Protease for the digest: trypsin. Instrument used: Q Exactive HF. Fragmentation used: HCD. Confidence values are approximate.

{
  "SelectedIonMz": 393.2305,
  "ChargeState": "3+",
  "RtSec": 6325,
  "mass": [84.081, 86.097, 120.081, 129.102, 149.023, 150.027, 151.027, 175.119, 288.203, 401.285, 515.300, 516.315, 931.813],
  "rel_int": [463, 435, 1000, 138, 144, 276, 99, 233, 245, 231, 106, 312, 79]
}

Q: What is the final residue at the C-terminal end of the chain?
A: R = arginine.

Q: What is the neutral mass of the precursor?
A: Neutral mass = 3 × (m/z − 1.00728) = 1176.670 Da.

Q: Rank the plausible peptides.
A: {"KIMAAFDIIR": "99%"}

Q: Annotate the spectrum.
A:
imm F 120.08
imm K-NH3 84.08
imm L/I 86.10
y4 516.32
y2 288.20
y1 175.12
y3 401.29
b5 515.30

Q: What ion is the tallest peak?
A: m/z 120.081 is due to imm F, that is, the immonium ion of phenylalanine.

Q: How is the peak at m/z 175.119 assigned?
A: Identity of m/z 175.119: y1 - the last residue (R), charge 1+.

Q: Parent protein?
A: Eukaryotic translation initiation factor 3 subunit B (eif-3.B, Q9XWI6), residues 659 to 668.